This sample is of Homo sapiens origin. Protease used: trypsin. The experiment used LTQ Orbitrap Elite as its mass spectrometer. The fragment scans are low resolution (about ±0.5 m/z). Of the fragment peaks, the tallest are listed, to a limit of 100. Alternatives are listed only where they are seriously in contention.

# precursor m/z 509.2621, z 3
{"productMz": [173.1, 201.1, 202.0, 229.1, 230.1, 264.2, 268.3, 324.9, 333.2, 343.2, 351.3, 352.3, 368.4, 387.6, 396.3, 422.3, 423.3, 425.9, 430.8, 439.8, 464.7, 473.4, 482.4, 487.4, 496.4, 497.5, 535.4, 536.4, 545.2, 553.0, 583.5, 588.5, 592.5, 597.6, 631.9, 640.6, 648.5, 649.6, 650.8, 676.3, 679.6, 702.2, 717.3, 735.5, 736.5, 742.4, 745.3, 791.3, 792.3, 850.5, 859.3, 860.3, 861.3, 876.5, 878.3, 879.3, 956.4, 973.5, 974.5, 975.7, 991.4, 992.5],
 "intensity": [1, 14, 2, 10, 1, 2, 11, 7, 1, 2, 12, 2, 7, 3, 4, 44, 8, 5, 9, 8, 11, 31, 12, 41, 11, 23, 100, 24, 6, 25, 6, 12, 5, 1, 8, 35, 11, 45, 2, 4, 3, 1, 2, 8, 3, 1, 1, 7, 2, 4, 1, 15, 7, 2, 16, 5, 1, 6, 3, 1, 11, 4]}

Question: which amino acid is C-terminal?
That is lysine (K).

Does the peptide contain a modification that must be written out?
Yes, the following: a SILAC label on K14.

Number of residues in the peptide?
The peptide is 14 residues long.

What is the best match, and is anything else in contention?
DLNSDMDSILASLK[+4.0251] - 99%

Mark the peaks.
201.1 -> a2+, 229.1 -> b2+, 264.2 -> y2+, 268.3 -> y5++, 324.9 -> y6++, 343.2 -> b3+, 351.3 -> y3+, 352.3 -> y3+ M+1, 368.4 -> y7++, 396.3 -> b7++, 422.3 -> y4+, 423.3 -> y4+ M+1, 425.9 -> y8++, 430.8 -> b8-H2O++, 439.8 -> b8++, 482.4 -> y9-H2O++, 487.4 -> b9-H2O++, 496.4 -> b9++, 535.4 -> y5+, 536.4 -> y5+ M+1, 545.2 -> b5+, 553.0 -> b10++, 583.5 -> y11-H2O++, 588.5 -> b11++, 592.5 -> y11++, 631.9 -> b12++, 640.6 -> y12-H2O++, 648.5 -> y6+, 649.6 -> y12++, 676.3 -> b6+, 735.5 -> y7+, 736.5 -> y7+ M+1, 791.3 -> b7+, 792.3 -> b7+ M+1, 850.5 -> y8+, 860.3 -> b8-H2O+, 878.3 -> b8+, 879.3 -> b8+ M+1, 973.5 -> b9-H2O+, 974.5 -> b9-H2O+ M+1, 991.4 -> b9+, 992.5 -> b9+ M+1

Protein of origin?
Trifunctional enzyme subunit alpha, mitochondrial (HADHA, P40939), residues 647 to 660.